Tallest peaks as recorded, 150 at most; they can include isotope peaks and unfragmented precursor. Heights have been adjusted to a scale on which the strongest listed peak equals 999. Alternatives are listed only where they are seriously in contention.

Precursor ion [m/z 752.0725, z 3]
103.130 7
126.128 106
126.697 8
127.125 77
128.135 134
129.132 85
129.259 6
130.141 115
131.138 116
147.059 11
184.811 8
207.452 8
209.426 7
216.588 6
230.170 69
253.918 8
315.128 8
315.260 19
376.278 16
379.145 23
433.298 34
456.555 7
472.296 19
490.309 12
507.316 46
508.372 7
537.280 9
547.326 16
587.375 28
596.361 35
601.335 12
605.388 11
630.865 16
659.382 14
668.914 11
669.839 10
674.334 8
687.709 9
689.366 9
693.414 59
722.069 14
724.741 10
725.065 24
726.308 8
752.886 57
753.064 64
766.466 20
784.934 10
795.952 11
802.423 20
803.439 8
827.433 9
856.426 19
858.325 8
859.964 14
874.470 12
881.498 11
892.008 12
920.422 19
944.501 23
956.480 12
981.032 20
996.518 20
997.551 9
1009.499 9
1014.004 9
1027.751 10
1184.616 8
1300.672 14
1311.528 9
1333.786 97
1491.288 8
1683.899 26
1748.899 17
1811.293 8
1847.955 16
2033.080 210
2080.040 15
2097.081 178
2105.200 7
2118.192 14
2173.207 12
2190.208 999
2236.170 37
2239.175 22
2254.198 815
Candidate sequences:
1) [+229.1629]-IEEGM[+15.9949]DQINK[+229.1629]DMK[+229.1629], 0.90
Chemical formula: C87[13C]12H167N20[15N]3O31S2
Calculated monoisotopic mass: 2253.1953 Da
Share of listed intensity explained: 42%
Bonds covered: 8 of 12
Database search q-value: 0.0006
Protein: Synaptosomal-associated protein 25 (Snap25, P60879)
Species: Mus musculus
Order not fixed by the main ion series: G4-D6, Q7-I8, K10-D11
Annotated peaks: 126.128 = tag reporter; 127.125 = tag reporter; 128.135 = tag reporter; 129.132 = tag reporter; 130.141 = tag reporter; 131.138 = tag reporter; 230.170 = cleaved tag; 315.260 = a1; 376.278 = y1; 472.296 = b2; 490.309 = y4++; 507.316 = y2; 547.326 = y5++; 601.335 = b3; 659.382 = y7-NH3++; 827.433 = y10++; 856.426 = b6-CH4SO; 920.422 = b6; 956.480 = y12++; 1683.899 = b11-CH4SO; 1847.955 = y12-CH4SO; 2254.198 = precursor

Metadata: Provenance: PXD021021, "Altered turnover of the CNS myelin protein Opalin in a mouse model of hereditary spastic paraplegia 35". The material is from Mus musculus. The sample: material: brain myelin; mixed conditions: wild type and FA2H knockout at 6, 13 and 17 months. Cleavage enzyme: trypsin. Instrument used: LTQ Orbitrap Velos. Note that fragments of known charge are reported as if singly charged.